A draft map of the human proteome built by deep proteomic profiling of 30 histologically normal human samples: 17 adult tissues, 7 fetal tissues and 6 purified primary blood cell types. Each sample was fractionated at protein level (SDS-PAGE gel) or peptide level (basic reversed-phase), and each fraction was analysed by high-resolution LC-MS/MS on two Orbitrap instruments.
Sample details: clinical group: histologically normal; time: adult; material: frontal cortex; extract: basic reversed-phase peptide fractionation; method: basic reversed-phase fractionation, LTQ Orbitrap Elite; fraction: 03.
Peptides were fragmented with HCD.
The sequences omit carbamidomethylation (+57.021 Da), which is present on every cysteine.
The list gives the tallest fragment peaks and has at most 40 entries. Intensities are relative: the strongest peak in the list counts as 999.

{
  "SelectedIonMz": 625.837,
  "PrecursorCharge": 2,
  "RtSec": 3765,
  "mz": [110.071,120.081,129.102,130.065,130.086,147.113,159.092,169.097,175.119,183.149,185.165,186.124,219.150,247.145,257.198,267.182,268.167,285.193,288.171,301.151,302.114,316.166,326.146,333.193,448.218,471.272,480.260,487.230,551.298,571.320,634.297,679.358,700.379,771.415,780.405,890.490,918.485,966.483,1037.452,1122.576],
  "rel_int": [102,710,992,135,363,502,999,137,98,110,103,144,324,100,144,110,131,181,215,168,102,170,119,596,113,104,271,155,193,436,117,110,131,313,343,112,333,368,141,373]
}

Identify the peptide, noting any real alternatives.
KGVWTQAFWK
Estimated probability: 99%

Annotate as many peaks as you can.
120.081 -> imm(F); 129.102 -> y1-H2O; 130.086 -> y1-NH3; 147.113 -> y1; 159.092 -> imm(W); 169.097 -> b2-NH3; 186.124 -> b2; 257.198 -> a3; 267.182 -> b3-H2O; 268.167 -> b3-NH3; 285.193 -> b3; 301.151 -> int. TQA; 316.166 -> y2-NH3; 333.193 -> y2; 448.218 -> int. TQAF; 471.272 -> b4; 480.260 -> y3; 487.230 -> int. WTQA; 551.298 -> y4; 679.358 -> y5; 700.379 -> b6; 771.415 -> b7; 780.405 -> y6; 890.490 -> a8; 918.485 -> b8; 966.483 -> y7; 1122.576 -> y9

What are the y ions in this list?
y1, y2, y3, y4, y5, y6, y7 and y9.

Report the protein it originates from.
Aquaporin-4 (AQP4, P55087), residues 27 to 36.

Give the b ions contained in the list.
b2, b3, b4, b6, b7 and b8.

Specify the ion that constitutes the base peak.
The peak at m/z 159.092 is imm(W): the immonium ion of tryptophan.